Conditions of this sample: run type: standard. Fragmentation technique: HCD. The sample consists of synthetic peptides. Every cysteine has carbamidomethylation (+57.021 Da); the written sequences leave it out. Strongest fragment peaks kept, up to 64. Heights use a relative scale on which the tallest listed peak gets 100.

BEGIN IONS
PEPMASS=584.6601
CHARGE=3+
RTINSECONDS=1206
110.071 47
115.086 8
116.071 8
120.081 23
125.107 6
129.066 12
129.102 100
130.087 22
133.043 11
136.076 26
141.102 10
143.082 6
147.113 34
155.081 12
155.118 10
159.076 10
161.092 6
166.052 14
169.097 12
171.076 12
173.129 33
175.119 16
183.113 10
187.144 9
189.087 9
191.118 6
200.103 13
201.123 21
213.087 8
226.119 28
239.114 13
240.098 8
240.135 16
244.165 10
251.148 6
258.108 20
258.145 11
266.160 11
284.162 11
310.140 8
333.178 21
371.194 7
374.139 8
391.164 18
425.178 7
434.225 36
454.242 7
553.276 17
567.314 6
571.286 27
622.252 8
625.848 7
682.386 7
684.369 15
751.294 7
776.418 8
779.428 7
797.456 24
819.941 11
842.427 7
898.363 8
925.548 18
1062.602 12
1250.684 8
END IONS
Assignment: LSSTLSTHKIIHTGEK
Match confidence: 99%
Other contenders: none in contention
Modified residues: none
Formula: C76H130N22O25
Theoretical neutral mass: 1750.9577 Da
Mass error: +0.4 ppm
Explained intensity: 61%
Measured neutral mass: 1750.958 Da
Stretches of unproven order: S3-T4, S6-T7, G14-E15
Fragment ions: Imm-H 110.07 | y1-18 129.10 | y1-17 130.09 | y1 147.11 | int TG 159.08 | int ST-28 161.09 | int ST-18 171.08 | a2 173.13 | b2-18 183.11 | int ST 189.09 | b2 201.12 | int TH 239.11 | int IH 251.15 | y2-18 258.15 | int HK 266.16 | y3 333.18 | b4-18 371.19 | int HTGE 425.18 | y4 434.23 | int STHK 454.24 | y5-18 553.28 | y5 571.29 | y11^2 625.85 | y12^2 682.39 | y6 684.37 | y14^2 776.42 | y7-18 779.43 | y7 797.46 | y15^2 819.94 | y8 925.55 | y9 1062.60 | y11 1250.68